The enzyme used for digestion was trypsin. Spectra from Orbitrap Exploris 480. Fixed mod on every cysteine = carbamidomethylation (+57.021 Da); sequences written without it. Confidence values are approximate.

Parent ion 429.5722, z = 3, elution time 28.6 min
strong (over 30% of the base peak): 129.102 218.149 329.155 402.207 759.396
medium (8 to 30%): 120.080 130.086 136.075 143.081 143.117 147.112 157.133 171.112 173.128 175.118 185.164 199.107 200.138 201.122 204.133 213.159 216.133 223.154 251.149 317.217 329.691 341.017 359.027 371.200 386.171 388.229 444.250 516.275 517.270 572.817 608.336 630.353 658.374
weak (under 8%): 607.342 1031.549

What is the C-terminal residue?
R, that is, arginine.

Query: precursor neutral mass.
The expression (m/z − 1.00728) × 3 evaluates to 1285.695 Da.

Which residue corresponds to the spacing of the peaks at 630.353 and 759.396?
Gap 129.043: glutamate (E), residue mass 129.043.

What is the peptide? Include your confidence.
{"AALGSKELENVR": "near certain, 99%"}

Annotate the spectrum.
175.118  y1
388.229  y3
517.270  y4
630.353  y5
759.396  y6
444.250  y7^2+
1031.549  y9
516.275  y9^2+
572.817  y10^2+
608.336  y11^2+
143.081  b2
371.200  y3-NH3